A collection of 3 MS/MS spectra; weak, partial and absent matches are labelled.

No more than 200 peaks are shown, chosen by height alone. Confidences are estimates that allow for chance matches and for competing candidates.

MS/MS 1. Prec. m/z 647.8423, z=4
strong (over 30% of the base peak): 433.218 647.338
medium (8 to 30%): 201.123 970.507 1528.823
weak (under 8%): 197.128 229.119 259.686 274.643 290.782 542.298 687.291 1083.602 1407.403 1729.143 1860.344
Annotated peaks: [(970.507, "y_8"), (542.298, "y_9^2+ +L"), (1528.823, "y_14"), (229.119, "b_2 +DI"), (201.123, "a_2"), (197.128, "PV internal")]
Plausible peptides:
1. DIFPVGSSSGLGGFALLTSDNKLHR (prob. 60%)

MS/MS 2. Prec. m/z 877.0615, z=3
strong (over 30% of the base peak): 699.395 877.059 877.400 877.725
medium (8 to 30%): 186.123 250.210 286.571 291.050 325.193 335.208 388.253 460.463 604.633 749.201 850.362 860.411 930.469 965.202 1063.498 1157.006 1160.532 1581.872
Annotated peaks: [(388.253, "y_4"), (699.395, "y_7 +PDV"), (930.469, "y_9 +AC(cam)"), (1160.532, "y_11 +DD"), (850.362, "b_16^2+"), (1157.006, "b_22^2+"), (860.411, "y_16-17^2+"), (877.059, "precursor^3+"), (186.123, "GK internal"), (877.400, "precursor^3+ isotope")]
Plausible peptides:
1. FGGKDTDGDGIYDKDDAC(cam)PDVAGLK (prob. 60%)

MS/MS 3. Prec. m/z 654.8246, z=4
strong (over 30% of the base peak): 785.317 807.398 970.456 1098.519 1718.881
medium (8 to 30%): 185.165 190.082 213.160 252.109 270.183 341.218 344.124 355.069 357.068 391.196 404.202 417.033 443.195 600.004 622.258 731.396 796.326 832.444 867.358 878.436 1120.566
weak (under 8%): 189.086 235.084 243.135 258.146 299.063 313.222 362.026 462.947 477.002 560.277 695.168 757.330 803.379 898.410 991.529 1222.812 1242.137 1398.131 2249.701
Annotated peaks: [(731.396, "y_6"), (832.444, "y_7 +T"), (1718.881, "y_15"), (252.109, "b_2 +NH"), (622.258, "b_6"), (785.317, "b_7 +Y"), (898.410, "b_8 +I"), (258.146, "y_2-17"), (235.084, "b_2-17"), (757.330, "a_7")]
Plausible peptides:
1. NHPSGEYISEETVKNVTLEDVQK (prob. 55%)
2. NHPSGEYLSEETVKNVTLEDVQK (prob. 35%)
I/L variants: identical fragment masses.

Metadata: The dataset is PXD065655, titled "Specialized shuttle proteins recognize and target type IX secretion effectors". Organism(s): Flavobacterium johnsoniae. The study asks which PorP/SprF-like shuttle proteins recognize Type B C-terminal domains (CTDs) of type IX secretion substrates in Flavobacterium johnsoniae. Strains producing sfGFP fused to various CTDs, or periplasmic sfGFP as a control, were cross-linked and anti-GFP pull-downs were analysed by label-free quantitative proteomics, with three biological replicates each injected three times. Digest: trypsin. The spectra were recorded on Q Exactive Plus. Fragment peaks have been charge-reduced to 1+ wherever their charge could be determined.